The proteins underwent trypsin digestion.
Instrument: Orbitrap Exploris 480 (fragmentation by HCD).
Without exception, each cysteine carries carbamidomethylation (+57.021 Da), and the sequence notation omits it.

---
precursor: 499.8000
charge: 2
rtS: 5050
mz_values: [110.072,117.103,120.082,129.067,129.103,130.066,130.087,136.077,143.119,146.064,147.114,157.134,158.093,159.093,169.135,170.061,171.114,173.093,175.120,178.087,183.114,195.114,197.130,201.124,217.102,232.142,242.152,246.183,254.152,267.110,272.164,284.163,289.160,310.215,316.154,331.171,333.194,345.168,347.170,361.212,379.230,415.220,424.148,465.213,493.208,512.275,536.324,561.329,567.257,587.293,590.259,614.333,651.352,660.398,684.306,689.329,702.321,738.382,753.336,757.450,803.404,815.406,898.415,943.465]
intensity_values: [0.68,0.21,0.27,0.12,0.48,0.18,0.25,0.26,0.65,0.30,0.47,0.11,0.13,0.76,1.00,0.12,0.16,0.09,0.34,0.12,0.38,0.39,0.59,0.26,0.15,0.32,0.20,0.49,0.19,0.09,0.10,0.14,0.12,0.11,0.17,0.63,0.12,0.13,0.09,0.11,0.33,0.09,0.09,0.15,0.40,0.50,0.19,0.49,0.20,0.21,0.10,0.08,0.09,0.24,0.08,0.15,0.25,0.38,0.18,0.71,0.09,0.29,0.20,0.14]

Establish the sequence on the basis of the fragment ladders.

Precursor m/z 499.8000 at 2+ works out to 997.585 Da neutral mass.

For the y series, read from the C-terminus and start from water plus a proton (19.018):
y1 147.114: +128.096 = K
y2 246.183: +99.069 = V
y3 361.212: +115.029 = D
y5 561.329: +200.117 = a gap (could be L/I + S, or T + V, in either order)
y6 660.398: +99.069 = V
y7 757.450: +97.052 = P
Interval from the last y ion to the full peptide (MH+): 241.14 = a gap (could be L/I + Q, in either order)

The b ladder begins at 1.007 (a proton) and is read from the N-terminus:
b? 129.067: +128.060 = a gap (could be Q, or A + G, in either order)
b? 242.152: +113.085 = L/I

Combined: (128.060 Da)LPV(200.117 Da)DVK. These steps give only the mass of each gap. I and L are not distinguished.

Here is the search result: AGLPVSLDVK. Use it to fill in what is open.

128.060: AG, 128.059 by calculation
200.117: SL, 200.116 by calculation
The whole peptide comes to 997.581 Da, against 997.585 measured.

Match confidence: 0.99
Annotated peaks: 757.450 = y7, 512.275 = int(PVSLD), 561.329 = y5, 246.183 = y2, 129.103 = y1-18, 147.114 = y1, 379.230 = y7^2, 130.087 = y1-17, 660.398 = y6, 242.152 = b3, 316.154 = int(SLD), 284.163 = int(PVS), 129.067 = b2, 310.215 = int(LPV), 361.212 = y3, 272.164 = y5-18^2, 415.220 = int(VSLD)